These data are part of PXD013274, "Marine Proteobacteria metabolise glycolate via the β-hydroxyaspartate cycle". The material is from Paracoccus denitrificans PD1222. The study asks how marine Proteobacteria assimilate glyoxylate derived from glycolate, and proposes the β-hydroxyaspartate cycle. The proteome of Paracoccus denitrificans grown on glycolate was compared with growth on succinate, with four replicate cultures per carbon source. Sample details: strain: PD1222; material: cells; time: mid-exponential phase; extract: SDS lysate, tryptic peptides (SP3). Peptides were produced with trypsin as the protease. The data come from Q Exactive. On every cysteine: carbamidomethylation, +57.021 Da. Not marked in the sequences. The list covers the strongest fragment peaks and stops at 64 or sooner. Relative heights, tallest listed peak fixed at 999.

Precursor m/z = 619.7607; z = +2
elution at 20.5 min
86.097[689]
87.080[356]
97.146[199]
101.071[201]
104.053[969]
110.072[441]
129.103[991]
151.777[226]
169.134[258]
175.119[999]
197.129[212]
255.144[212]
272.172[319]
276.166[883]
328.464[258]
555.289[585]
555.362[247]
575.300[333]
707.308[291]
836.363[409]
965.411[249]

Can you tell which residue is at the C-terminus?
Arginine, i.e. R.

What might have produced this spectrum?
AAMEENMADTR
ID confidence: near certain, 99%

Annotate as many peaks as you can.
104.05 -> M immonium, 175.12 -> y1, 276.17 -> y2, 707.31 -> y6, 836.36 -> y7, 965.41 -> y8